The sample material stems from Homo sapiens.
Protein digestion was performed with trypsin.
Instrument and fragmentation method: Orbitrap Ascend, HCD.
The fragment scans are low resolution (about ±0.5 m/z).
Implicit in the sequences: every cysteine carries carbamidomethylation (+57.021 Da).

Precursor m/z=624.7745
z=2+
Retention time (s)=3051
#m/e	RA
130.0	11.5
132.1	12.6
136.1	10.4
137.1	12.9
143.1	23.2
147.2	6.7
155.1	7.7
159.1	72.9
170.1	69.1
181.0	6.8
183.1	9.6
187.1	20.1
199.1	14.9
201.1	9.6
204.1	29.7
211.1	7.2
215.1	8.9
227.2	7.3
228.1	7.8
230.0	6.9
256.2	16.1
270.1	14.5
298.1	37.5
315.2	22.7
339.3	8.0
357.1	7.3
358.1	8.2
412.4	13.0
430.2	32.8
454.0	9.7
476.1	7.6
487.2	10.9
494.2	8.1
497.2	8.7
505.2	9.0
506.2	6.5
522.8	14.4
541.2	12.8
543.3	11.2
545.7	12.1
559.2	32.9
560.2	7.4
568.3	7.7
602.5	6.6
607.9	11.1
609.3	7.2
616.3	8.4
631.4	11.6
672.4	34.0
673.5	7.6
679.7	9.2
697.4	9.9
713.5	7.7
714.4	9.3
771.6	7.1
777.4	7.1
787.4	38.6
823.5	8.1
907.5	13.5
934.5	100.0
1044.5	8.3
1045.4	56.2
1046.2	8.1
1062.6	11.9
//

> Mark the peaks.
155.1 → y1 +K[Label:13C(6)15N(2)]
270.1 → y2 +D
430.2 → y3 +C
559.2 → y4 +E
672.4 → y5 +I
787.4 → y6 +D
934.5 → y7 +F
1062.6 → y8 +Q
315.2 → b2 +WQ
137.1 → y1-H2O
541.2 → y4-H2O
1044.5 → y8-H2O
298.1 → b2-NH3

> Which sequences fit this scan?
WQFDIECDK[Label:13C(6)15N(2)] (prob. 99%)

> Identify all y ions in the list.
y1, y2, y3, y4, y5, y6, y7 and y8.

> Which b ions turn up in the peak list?
b2.